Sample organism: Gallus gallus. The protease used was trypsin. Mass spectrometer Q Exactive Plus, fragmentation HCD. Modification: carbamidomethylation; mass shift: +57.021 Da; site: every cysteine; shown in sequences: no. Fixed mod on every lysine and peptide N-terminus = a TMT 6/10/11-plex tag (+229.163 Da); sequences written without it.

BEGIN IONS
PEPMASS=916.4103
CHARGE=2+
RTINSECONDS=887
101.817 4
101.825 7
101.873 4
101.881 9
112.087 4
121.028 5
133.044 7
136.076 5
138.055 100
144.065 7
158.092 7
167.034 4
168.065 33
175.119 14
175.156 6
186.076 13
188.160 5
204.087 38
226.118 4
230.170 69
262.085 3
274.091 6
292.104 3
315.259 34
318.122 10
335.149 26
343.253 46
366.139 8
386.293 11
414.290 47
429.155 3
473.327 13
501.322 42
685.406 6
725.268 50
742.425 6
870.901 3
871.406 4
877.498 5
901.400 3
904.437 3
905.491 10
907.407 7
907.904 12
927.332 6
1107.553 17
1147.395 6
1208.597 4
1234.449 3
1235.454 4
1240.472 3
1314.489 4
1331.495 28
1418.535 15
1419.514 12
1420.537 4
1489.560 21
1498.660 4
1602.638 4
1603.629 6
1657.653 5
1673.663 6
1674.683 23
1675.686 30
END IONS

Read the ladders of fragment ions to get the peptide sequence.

The 2+ precursor at m/z 916.4103 corresponds to a neutral mass of 1830.806 Da.

y ions, from the C-terminus, starting at water plus a proton (19.018):
y1 175.119: +156.101 = R
y2 335.149: +160.030 = C(+57.02)
y? 725.268: +390.119 = a gap that this step does not resolve
y? 927.332: +202.064 = a mass that would fit A + M, or D + S
y? 1234.449: +307.117 = a mass that would fit C(+57.02) + F
y? 1331.495: +97.046 = P
y? 1418.535: +87.040 = S
y? 1489.560: +71.025 = A
Interval from the last y ion to the full peptide (MH+): 342.25 = L/I with the terminal +229.16

From the N-terminus, the b series, with one proton (1.007) as its origin:
b1 343.253: +342.246 = L/I with the terminal +229.16
b2 414.290: +71.037 = A
b3 501.322: +87.032 = S
b5 685.406: +184.084 = a mass that would fit P + S
b6 742.425: +57.019 = G
b7 905.491: +163.066 = Y
b9 1107.553: +202.062 = a mass that would fit A + M, or D + S
b10 1208.597: +101.044 = T

The complement of y 1234.449 lies 87.03 from b 685.406: S
The complement of y 335.149 lies 289.07 from b 1208.597: a mass that would fit C(+57.02) + E

Sequence with mass gaps: LASPSGY{202.062}T{289.07}CR. Each L may be isoleucine.

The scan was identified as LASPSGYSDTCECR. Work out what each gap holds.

Gap 202.062 -> SD (202.059)
Gap 289.07 -> C[Carbamidomethyl]E (289.073)
Calculated mass 1830.808 Da; observed 1830.806 Da.

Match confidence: very high, 99%
What each peak is: {"imm. R-NH3": 112.09, "imm. C(cam)": 133.04, "imm. Y": 136.08, "y1-NH3": 158.09, "y1": 175.12, "whole tag": 230.17, "internal TC": 262.09, "a1": 315.26, "y2-NH3": 318.12, "y2": 335.15, "b1": 343.25, "a2": 386.29, "b2": 414.29, "a3": 473.33, "b3": 501.32, "b5": 685.41, "y5": 725.27, "b6": 742.43, "a7": 877.50, "b7": 905.49, "p-H2O++": 907.41, "p-NH3++": 907.90, "y7": 927.33, "b9": 1107.55, "b10": 1208.60, "y10": 1234.45, "y10 M+1": 1235.45, "y11": 1331.50, "y12": 1418.54, "y13": 1489.56}